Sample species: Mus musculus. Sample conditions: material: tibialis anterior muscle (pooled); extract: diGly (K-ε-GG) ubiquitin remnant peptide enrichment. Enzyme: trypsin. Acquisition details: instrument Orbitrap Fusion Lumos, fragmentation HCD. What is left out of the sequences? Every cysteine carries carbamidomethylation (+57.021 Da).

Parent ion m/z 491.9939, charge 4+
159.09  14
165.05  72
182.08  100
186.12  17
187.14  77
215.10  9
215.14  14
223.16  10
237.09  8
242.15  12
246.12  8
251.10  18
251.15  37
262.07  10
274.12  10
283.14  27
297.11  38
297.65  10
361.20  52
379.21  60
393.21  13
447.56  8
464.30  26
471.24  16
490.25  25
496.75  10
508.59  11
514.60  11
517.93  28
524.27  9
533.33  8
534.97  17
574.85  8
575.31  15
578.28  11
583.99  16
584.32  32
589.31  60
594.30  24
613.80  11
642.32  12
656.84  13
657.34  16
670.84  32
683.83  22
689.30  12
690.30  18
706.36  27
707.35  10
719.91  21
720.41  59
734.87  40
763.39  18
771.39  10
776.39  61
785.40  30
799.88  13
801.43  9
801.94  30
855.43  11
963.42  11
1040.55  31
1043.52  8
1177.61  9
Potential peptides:
1. GKAEAHFSLVHYAGTVDY (confidence 99%)
Modifications: none
Elemental formula: C90H129N23O27
Precursor error: +1.9 ppm
Explained intensity: 36%
Cleavages seen: 11 of 17
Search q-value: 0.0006
Observed mass: 1963.946 Da
Specificity: one end was not made by the enzyme
Stretches of unproven order: G1-K2, A3-H6, F7-L9
Marked peaks:
y1+	182.08
b2+	186.12
y2+	297.11
b6++	297.65
b11+++	393.21
b12+++	447.56
b9++	471.24
b14+++	490.25
b11++	589.31
b6+	594.30
b12++	670.84
b13++	706.36
b14++	734.87
b15-H2O++	776.39
b15++	785.40
b10+	1040.55
b11+	1177.61